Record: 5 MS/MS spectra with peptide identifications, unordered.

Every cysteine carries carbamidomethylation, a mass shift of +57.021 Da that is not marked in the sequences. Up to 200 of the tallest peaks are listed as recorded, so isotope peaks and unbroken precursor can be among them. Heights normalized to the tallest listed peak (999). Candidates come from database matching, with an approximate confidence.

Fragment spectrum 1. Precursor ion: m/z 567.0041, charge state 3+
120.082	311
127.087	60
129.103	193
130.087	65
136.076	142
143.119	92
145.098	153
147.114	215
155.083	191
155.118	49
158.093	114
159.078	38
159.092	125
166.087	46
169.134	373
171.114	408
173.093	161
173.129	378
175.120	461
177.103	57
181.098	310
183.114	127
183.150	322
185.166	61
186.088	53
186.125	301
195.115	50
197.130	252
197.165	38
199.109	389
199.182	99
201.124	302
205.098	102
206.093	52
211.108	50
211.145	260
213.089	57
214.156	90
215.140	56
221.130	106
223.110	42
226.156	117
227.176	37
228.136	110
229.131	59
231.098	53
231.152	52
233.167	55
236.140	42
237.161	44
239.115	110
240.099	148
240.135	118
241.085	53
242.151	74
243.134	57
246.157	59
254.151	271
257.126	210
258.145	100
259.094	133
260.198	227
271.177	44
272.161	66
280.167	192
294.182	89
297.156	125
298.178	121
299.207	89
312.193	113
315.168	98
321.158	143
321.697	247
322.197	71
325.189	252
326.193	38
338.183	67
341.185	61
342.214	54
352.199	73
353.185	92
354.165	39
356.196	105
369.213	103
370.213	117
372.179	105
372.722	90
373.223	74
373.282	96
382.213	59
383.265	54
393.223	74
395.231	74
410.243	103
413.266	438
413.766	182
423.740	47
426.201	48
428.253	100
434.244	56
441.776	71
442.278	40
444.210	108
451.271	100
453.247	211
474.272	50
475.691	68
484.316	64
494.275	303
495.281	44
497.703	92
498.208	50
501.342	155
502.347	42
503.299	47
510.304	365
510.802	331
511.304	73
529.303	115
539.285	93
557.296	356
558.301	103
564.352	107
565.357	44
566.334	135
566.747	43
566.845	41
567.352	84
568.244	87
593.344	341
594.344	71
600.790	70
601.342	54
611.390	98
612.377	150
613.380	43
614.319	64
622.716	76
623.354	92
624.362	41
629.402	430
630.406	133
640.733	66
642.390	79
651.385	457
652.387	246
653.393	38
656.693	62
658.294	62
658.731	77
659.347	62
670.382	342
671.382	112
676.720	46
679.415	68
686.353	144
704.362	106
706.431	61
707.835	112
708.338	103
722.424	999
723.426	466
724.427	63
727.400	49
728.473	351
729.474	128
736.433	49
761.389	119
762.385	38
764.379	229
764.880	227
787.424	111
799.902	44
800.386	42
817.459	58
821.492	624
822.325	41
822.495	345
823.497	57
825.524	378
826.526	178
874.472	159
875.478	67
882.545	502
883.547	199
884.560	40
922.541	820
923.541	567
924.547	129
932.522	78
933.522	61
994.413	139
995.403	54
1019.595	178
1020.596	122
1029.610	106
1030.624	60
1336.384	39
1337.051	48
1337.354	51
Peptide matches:
- IGKEEIFGPVQQIIK - 99%
Monoisotopic mass: 1697.9716 Da
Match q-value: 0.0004
Matched peaks:
* 120.082 = immonium F
* 129.103 = y1-H2O+
* 130.087 = y1-NH3+
* 143.119 = a2+
* 147.114 = y1+
* 171.114 = b2+
* 254.151 = internal GPV
* 260.198 = y2+
* 297.156 = internal GKE-H2O
* 299.207 = b3+
* 315.168 = internal GKE
* 325.189 = internal PVQ
* 326.193 = internal PVQ M+1
* 354.165 = internal EEI-H2O
* 356.196 = internal VQQ
* 370.213 = internal QQI
* 372.179 = internal EEI
* 373.282 = y3+
* 382.213 = internal GPVQ
* 410.243 = b4-H2O+
* 413.266 = y7++
* 413.766 = y7++ M+1
* 428.253 = b4+
* 441.776 = y8++
* 442.278 = y8++ M+1
* 444.210 = internal GKEE
* 453.247 = internal PVQQ
* 484.316 = y4-NH3+
* 501.342 = y4+
* 502.347 = y4+ M+1
* 529.303 = a5+
* 539.285 = b5-H2O+
* 557.296 = b5+
* 558.301 = b5+ M+1
* 566.334 = internal PVQQI
* 612.377 = y5-NH3+
* 613.380 = y5-NH3+ M+1
* 629.402 = y5+
* 630.406 = y5+ M+1
* 642.390 = a6+
* 670.382 = b6+
* 671.382 = b6+ M+1
* 679.415 = internal PVQQII
* 728.473 = y6+
* 729.474 = y6+ M+1
* 825.524 = y7+
* 826.526 = y7+ M+1
* 874.472 = b8+
* 875.478 = b8+ M+1
* 882.545 = y8+
* 883.547 = y8+ M+1
* 1029.610 = y9+

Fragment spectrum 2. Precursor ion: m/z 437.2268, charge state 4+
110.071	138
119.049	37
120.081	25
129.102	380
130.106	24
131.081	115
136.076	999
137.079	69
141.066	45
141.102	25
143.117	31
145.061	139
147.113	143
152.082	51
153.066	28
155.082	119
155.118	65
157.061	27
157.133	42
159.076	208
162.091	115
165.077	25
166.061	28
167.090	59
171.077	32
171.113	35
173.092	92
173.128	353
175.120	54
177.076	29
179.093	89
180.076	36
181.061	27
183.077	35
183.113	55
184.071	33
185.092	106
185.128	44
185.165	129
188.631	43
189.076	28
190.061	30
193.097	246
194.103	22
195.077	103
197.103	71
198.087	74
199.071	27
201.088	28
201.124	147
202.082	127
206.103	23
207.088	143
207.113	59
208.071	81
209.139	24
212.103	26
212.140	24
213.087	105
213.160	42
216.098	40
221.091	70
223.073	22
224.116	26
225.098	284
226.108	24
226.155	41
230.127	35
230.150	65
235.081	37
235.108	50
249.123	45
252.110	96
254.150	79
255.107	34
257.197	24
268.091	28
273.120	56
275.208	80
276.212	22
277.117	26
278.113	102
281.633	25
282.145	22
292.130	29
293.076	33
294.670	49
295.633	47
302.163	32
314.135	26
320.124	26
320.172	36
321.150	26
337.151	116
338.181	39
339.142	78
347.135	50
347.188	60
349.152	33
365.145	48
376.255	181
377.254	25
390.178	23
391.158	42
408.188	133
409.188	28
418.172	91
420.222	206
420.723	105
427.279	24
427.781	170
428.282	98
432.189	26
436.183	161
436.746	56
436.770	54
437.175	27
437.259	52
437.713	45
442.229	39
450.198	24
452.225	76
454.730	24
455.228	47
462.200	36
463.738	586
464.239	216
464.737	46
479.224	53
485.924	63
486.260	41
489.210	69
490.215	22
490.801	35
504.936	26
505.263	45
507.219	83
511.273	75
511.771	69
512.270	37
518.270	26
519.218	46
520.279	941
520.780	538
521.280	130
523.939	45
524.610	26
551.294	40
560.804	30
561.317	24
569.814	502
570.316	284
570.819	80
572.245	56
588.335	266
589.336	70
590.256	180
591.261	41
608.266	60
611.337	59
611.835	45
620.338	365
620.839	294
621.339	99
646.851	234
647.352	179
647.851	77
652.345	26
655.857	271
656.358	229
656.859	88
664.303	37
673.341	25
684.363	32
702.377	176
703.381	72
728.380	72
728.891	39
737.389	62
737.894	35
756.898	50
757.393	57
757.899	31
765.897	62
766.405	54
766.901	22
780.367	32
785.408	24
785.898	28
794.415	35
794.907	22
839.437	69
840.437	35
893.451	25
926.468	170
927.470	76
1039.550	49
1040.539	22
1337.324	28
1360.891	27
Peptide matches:
- ASGGYATVISHNPDTKK - 99%
Monoisotopic mass: 1744.8744 Da
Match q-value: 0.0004
Matched peaks:
* 110.071 = immonium H
* 129.102 = y1-H2O+
* 130.106 = y1-H2O+ M+1
* 131.081 = a2+
* 136.076 = immonium Y
* 137.079 = immonium Y M+1
* 141.066 = b2-H2O+
* 145.061 = internal SG
* 147.113 = y1+
* 155.082 = internal AT-H2O
* 159.076 = b2+
* 173.092 = internal AT
* 173.128 = internal TV-CO
* 183.113 = internal TV-H2O
* 184.071 = internal SGG-H2O
* 185.092 = internal PD-CO
* 185.165 = internal VI-CO
* 188.631 = y3++
* 193.097 = internal GY-CO
* 197.103 = internal SH-CO
* 198.087 = b3-H2O+
* 201.124 = internal TV
* 202.082 = internal SGG
* 207.088 = internal SH-H2O
* 207.113 = internal YA-CO
* 212.103 = internal NP
* 212.140 = internal TK-H2O
* 213.087 = internal PD
* 213.160 = internal VI
* 216.098 = b3+
* 221.091 = internal GY
* 224.116 = internal HN-CO
* 225.098 = internal SH
* 230.150 = internal TK
* 235.108 = internal YA
* 252.110 = internal HN
* 255.107 = b4-H2O+
* 257.197 = y2-H2O+
* 273.120 = b4+
* 275.208 = y2+
* 276.212 = y2+ M+1
* 278.113 = internal GGY
* 292.130 = internal GYA
* 294.670 = y5++
* 314.135 = internal PDT
* 320.172 = internal ISH-H2O
* 338.181 = internal ISH
* 339.142 = internal SHN
* 347.188 = y9+++
* 349.152 = internal GGYA
* 365.145 = internal SGGY
* 376.255 = y3+
* 418.172 = b5-H2O+
* 420.222 = y7++
* 420.723 = y7++ M+1
* 442.229 = internal PDTK
* 452.225 = internal ISHN
* 454.730 = y8-H2O++
* 455.228 = y8-NH3++
* 463.738 = y8++
* 464.239 = y8++ M+1
* 464.737 = y8++ M+2
* 479.224 = a6+
* 489.210 = b6-H2O+
* 490.215 = b6-H2O+ M+1
* 507.219 = b6+
* 511.273 = y9-H2O++
* 511.771 = y9-H2O++ M+1
* 512.270 = y9-H2O++ M+2
* 520.279 = y9++
* 520.780 = y9++ M+1
* 521.280 = y9++ M+2
* 560.804 = y10-H2O++
* 569.814 = y10++
* 570.316 = y10++ M+1
* 570.819 = y10++ M+2
* 588.335 = y5+
* 589.336 = y5+ M+1
* 590.256 = b7-H2O+
* 591.261 = b7-H2O+ M+1
* 608.266 = b7+
* 611.337 = y11-H2O++
* 611.835 = y11-H2O++ M+1
* 620.338 = y11++
* 620.839 = y11++ M+1
* 621.339 = y11++ M+2
* 646.851 = y12-H2O++
* 647.352 = y12-H2O++ M+1
* 647.851 = y12-H2O++ M+2
* 655.857 = y12++
* 656.358 = y12++ M+1
* 656.859 = y12++ M+2
* 684.363 = y6-H2O+
* 702.377 = y6+
* 703.381 = y6+ M+1
* 728.380 = y13-H2O++
* 737.389 = y13++
* 737.894 = y13++ M+1
* 756.898 = y14-H2O++
* 757.393 = y14-H2O++ M+1
* 757.899 = y14-H2O++ M+2
* 765.897 = y14++
* 766.405 = y14++ M+1
* 766.901 = y14++ M+2
* 785.408 = y15-H2O++
* 785.898 = y15-NH3++
* 794.415 = y15++
* 839.437 = y7+
* 840.437 = y7+ M+1
* 926.468 = y8+
* 927.470 = y8+ M+1
* 1039.550 = y9+

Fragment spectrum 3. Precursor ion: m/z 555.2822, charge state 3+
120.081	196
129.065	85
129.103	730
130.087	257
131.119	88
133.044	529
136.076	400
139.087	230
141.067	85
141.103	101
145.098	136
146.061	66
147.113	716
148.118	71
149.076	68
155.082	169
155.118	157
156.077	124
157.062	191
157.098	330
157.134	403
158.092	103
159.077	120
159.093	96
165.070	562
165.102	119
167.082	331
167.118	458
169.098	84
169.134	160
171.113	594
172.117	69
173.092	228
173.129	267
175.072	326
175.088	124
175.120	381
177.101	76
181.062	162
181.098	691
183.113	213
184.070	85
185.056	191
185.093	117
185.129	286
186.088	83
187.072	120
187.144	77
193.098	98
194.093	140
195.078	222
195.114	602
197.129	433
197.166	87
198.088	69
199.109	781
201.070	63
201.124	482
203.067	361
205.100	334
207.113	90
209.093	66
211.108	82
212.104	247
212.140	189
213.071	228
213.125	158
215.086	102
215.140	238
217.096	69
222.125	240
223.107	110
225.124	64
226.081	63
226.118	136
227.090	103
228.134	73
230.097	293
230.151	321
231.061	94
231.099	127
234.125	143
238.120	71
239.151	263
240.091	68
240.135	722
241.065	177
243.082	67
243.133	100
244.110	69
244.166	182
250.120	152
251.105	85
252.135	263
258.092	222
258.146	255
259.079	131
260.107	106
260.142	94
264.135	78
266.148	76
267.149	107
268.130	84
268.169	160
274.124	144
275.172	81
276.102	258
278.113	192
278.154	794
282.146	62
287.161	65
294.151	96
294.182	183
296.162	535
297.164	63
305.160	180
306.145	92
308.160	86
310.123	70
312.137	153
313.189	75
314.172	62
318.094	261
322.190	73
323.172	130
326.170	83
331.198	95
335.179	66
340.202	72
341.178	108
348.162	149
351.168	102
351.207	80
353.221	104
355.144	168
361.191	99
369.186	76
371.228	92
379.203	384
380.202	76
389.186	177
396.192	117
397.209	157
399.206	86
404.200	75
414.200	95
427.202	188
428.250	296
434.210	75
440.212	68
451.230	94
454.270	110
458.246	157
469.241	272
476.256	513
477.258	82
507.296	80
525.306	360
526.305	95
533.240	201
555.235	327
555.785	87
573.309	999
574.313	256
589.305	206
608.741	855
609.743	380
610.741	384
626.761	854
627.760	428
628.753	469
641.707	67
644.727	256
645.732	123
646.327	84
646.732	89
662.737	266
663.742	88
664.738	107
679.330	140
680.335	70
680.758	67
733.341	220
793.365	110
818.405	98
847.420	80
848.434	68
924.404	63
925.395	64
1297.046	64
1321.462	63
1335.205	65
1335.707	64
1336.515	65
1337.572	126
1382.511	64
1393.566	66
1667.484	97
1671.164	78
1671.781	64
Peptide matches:
- M(ox)QKEITALCPPTMK - 99%
Monoisotopic mass: 1662.8143 Da
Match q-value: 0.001
Matched peaks:
* 129.103 = y1-H2O+
* 130.087 = y1-NH3+
* 133.044 = immonium C(cam)
* 147.113 = y1+
* 148.118 = y1+ M+1
* 181.098 = y3-H2O++
* 212.104 = b2-CH4SO+
* 258.092 = b2-H2O+
* 259.079 = b2-NH3+
* 260.142 = y2-H2O+
* 276.102 = b2+
* 278.154 = y2+
* 287.161 = y5++
* 340.202 = b3-CH4SO+
* 361.191 = y3-H2O+
* 379.203 = y3+
* 404.200 = b3+
* 458.246 = y4-H2O+
* 469.241 = b4-CH4SO+
* 476.256 = y4+
* 477.258 = y4+ M+1
* 533.240 = b4+
* 573.309 = y5+
* 574.313 = y5+ M+1
* 646.327 = b5+
* 733.341 = y6+
* 818.405 = b7+

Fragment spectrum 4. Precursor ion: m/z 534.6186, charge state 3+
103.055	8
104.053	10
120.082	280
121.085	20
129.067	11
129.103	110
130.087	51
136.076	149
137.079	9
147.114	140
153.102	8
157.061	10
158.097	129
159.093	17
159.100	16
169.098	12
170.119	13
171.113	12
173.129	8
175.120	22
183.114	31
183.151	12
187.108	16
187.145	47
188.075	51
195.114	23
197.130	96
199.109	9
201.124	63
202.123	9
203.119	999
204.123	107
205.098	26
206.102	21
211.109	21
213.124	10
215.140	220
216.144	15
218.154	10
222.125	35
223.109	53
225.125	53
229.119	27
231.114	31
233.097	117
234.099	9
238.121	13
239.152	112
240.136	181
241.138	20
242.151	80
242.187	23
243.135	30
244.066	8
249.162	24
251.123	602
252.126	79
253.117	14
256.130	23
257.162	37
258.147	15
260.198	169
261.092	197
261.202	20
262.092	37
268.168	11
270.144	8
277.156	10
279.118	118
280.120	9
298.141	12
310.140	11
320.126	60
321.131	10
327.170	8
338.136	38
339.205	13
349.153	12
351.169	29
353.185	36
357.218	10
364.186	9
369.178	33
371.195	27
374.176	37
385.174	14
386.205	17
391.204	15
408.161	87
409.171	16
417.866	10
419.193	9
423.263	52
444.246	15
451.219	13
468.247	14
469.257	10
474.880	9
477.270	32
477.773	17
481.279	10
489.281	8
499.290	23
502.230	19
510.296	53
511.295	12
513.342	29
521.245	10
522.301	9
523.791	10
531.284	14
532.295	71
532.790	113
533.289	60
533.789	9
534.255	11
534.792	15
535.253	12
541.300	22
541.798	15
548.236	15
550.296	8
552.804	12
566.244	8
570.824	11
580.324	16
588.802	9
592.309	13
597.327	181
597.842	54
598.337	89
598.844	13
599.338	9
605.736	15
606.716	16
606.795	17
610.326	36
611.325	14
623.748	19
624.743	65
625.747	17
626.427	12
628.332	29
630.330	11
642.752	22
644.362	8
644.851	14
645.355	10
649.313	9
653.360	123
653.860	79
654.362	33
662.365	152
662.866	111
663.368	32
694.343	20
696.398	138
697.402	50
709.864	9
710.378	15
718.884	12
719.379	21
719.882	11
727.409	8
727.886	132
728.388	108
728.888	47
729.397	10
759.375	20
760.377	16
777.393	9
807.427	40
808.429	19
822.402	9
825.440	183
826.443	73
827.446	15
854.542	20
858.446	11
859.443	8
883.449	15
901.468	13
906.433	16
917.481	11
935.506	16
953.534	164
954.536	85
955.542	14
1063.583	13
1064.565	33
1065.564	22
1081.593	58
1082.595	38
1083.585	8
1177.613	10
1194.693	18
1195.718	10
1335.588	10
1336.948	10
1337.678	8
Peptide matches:
- FMEIQKEVSSYLK - 99%
Monoisotopic mass: 1600.8171 Da
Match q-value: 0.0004
Matched peaks:
* 104.053 = immonium M
* 120.082 = immonium F
* 121.085 = immonium F M+1
* 129.103 = y1-H2O+
* 130.087 = y1-NH3+
* 136.076 = immonium Y
* 137.079 = immonium Y M+1
* 147.114 = y1+
* 169.098 = internal VS-H2O
* 187.108 = internal VS
* 201.124 = internal EV-CO
* 211.109 = internal EV-H2O
* 215.140 = internal EI-CO
* 216.144 = internal EI-CO M+1
* 225.125 = internal EI-H2O
* 229.119 = internal EV
* 233.097 = internal ME-CO
* 234.099 = internal ME-CO M+1
* 240.136 = internal KE-H2O
* 241.138 = internal KE-H2O M+1
* 242.151 = internal IQ
* 242.187 = y2-H2O+
* 243.135 = internal EI
* 249.162 = internal YL-CO
* 251.123 = a2+
* 252.126 = a2+ M+1
* 257.162 = internal QK
* 258.147 = internal KE
* 260.198 = y2+
* 261.092 = internal ME
* 261.202 = y2+ M+1
* 277.156 = internal YL
* 279.118 = b2+
* 280.120 = b2+ M+1
* 320.126 = internal SSY-H2O
* 321.131 = internal SSY-H2O M+1
* 338.136 = internal SSY
* 339.205 = internal KEV-H2O
* 353.185 = internal EIQ-H2O
* 357.218 = internal KEV
* 364.186 = internal SYL
* 371.195 = internal EIQ
* 374.176 = internal MEI
* 386.205 = internal QKE
* 408.161 = b3+
* 423.263 = y3+
* 444.246 = internal KEVS
* 451.219 = internal SSYL
* 477.270 = y8++
* 477.773 = y8++ M+1
* 499.290 = internal EIQK
* 510.296 = y4+
* 511.295 = y4+ M+1
* 521.245 = b4+
* 532.295 = y9-H2O++
* 532.790 = y9-NH3++
* 533.289 = y9-NH3++ M+1
* 533.789 = y9-NH3++ M+2
* 541.300 = y9++
* 541.798 = y9++ M+1
* 597.327 = y5+
* 597.842 = y10++
* 653.360 = y11-H2O++
* 653.860 = y11-H2O++ M+1
* 654.362 = y11-H2O++ M+2
* 662.365 = y11++
* 662.866 = y11++ M+1
* 663.368 = y11++ M+2
* 696.398 = y6+
* 697.402 = y6+ M+1
* 718.884 = y12-H2O++
* 719.379 = y12-NH3++
* 719.882 = y12-NH3++ M+1
* 727.886 = y12++
* 728.388 = y12++ M+1
* 728.888 = y12++ M+2
* 777.393 = b6+
* 807.427 = y7-H2O+
* 808.429 = y7-H2O+ M+1
* 825.440 = y7+
* 826.443 = y7+ M+1
* 827.446 = y7+ M+2
* 953.534 = y8+
* 954.536 = y8+ M+1
* 955.542 = y8+ M+2
* 1063.583 = y9-H2O+
* 1064.565 = y9-NH3+
* 1065.564 = y9-NH3+ M+1
* 1081.593 = y9+
* 1082.595 = y9+ M+1

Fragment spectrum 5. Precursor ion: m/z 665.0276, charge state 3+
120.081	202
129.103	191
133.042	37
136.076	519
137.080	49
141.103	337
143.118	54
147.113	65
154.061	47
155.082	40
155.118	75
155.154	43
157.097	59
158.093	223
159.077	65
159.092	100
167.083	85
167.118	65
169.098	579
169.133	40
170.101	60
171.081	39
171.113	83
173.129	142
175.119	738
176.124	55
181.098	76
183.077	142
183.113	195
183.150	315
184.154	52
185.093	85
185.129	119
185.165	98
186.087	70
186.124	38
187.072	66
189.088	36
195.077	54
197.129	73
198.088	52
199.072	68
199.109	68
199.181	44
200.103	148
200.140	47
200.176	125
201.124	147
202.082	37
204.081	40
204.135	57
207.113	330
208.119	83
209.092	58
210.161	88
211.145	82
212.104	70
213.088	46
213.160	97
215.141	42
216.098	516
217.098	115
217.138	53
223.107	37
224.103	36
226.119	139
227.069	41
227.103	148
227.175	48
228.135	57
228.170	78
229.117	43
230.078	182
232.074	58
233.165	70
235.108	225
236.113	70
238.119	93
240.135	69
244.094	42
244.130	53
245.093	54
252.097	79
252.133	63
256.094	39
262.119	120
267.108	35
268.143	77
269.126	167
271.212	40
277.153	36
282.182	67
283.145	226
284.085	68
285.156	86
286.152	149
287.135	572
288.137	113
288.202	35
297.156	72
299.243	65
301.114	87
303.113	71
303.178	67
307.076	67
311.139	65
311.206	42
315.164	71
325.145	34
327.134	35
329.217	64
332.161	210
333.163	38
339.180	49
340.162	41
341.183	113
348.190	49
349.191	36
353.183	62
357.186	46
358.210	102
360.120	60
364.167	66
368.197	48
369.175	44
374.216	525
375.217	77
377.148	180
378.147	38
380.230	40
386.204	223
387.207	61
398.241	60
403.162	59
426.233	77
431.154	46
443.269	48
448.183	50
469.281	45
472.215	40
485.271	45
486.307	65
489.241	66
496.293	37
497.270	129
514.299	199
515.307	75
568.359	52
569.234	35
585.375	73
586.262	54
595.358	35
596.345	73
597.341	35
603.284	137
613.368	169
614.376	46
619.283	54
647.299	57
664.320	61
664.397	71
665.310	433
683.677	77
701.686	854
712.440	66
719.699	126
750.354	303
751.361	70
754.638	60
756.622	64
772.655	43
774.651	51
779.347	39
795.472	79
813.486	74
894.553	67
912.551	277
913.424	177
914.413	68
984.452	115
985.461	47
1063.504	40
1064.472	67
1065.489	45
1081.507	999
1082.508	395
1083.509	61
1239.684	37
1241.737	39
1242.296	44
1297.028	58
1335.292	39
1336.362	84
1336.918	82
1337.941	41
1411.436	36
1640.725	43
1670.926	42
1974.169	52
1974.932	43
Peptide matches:
- KVTNAVVTVPAYFNDAQR - 99%
Monoisotopic mass: 1992.0429 Da
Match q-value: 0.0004
Matched peaks:
* 120.081 = immonium F
* 136.076 = immonium Y
* 137.080 = immonium Y M+1
* 158.093 = y1-NH3+
* 175.119 = y1+
* 176.124 = y1+ M+1
* 200.176 = a2+
* 210.161 = b2-H2O+
* 211.145 = b2-NH3+
* 228.170 = b2+
* 269.126 = internal TNA-H2O
* 285.156 = internal NAV
* 286.152 = y2-NH3+
* 287.135 = internal TNA
* 288.137 = internal TNA M+1
* 297.156 = internal VTN-H2O
* 301.114 = internal NDA
* 303.178 = y2+
* 311.206 = b3-H2O+
* 315.164 = internal VTN
* 329.217 = b3+
* 332.161 = internal PAY
* 333.163 = internal PAY M+1
* 357.186 = y3-NH3+
* 374.216 = y3+
* 375.217 = y3+ M+1
* 377.148 = internal FND
* 386.204 = internal VTNA
* 387.207 = internal VTNA M+1
* 398.241 = b8-H2O++
* 426.233 = b4-NH3+
* 448.183 = internal FNDA
* 472.215 = y4-NH3+
* 486.307 = a5+
* 489.241 = y4+
* 496.293 = b5-H2O+
* 497.270 = b5-NH3+
* 514.299 = b5+
* 515.307 = b5+ M+1
* 585.375 = a6+
* 586.262 = y5-NH3+
* 595.358 = b6-H2O+
* 596.345 = b6-NH3+
* 603.284 = y5+
* 613.368 = b6+
* 614.376 = b6+ M+1
* 712.440 = b7+
* 750.354 = y6+
* 751.361 = y6+ M+1
* 795.472 = b8-H2O+
* 813.486 = b8+
* 894.553 = b9-H2O+
* 912.551 = b9+
* 913.424 = y7+
* 984.452 = y8+
* 985.461 = y8+ M+1
* 1063.504 = y9-H2O+
* 1064.472 = y9-NH3+
* 1081.507 = y9+
* 1082.508 = y9+ M+1
* 1083.509 = y9+ M+2

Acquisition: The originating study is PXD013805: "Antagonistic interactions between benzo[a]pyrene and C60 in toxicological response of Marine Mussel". Sample origin: Mytilus galloprovincialis. Marine mussels were exposed for 3 days to benzo[a]pyrene, fullerene (nC60) or mixtures of benzo[a]pyrene with 1 mg/L nC60, against a DMSO vehicle control, to study the interaction of the two contaminants. Label-free shotgun proteomics of digestive gland tissue (3 pooled mussels per replicate) was used alongside DNA damage biomarkers and chemical uptake measurements. Experimental condition: material: digestive gland. Proteins were digested with trypsin. The measurements were made on LTQ Orbitrap Velos.